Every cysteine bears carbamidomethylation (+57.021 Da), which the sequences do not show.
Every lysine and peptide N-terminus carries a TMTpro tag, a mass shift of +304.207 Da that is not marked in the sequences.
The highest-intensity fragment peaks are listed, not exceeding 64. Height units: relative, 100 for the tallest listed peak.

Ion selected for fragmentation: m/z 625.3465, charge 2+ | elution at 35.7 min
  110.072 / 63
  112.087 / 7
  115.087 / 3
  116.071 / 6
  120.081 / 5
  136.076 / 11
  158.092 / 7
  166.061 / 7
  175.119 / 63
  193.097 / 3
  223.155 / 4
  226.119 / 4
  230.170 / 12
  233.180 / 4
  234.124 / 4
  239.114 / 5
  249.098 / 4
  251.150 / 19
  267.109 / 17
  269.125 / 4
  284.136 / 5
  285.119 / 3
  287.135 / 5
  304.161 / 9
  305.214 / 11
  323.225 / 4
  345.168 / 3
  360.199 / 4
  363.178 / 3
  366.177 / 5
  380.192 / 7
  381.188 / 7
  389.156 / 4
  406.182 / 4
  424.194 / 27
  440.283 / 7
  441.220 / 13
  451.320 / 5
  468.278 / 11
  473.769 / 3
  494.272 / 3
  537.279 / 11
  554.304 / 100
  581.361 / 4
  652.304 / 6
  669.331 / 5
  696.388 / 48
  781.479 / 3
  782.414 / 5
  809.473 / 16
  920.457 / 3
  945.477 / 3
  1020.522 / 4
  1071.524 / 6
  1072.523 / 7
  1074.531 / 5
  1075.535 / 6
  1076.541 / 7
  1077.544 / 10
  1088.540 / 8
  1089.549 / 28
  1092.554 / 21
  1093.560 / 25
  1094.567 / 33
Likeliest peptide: YLDIHER 99%
Precursor error: -0.2 ppm; Bonds covered: 6 of 6; Protein match: Mitochondrial import inner membrane translocase subunit Tim10 (TIMM10, P62072); Protein's organism: Homo sapiens; Precursor neutral mass: 1248.678 Da
Assignments: 175.119 is y1; 304.161 is y2; 441.220 is y3; 554.304 is y4; 669.331 is y5; 782.414 is y6; 468.278 is b1; 581.361 is b2; 696.388 is b3; 809.473 is b4; 473.769 is b5²⁺; 158.092 is y1-NH3; 287.135 is y2-NH3; 424.194 is y3-NH3; 537.279 is y4-NH3; 652.304 is y5-NH3; 440.283 is a1; 781.479 is a4; 223.155 is internal IH-CO; 239.114 is internal HE-CO; 249.098 is internal HE-H2O; 251.150 is internal IH; 267.109 is internal HE; 366.177 is internal DIH; 380.192 is internal IHE; 110.072 is immonium H; 112.087 is immonium R-NH3; 136.076 is immonium Y; 305.214 is cleaved tag

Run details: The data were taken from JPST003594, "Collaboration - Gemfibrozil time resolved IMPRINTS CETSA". The biological source of the sample is Homo sapiens. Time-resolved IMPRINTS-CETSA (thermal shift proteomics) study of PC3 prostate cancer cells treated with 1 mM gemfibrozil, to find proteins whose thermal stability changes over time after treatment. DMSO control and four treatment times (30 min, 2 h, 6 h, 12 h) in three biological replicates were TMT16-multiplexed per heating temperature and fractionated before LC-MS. Conditions of this sample: strain: PC3; fraction: 7. Digestion was done with trypsin. Tandem mass spectra were obtained on Q Exactive by means of HCD fragmentation.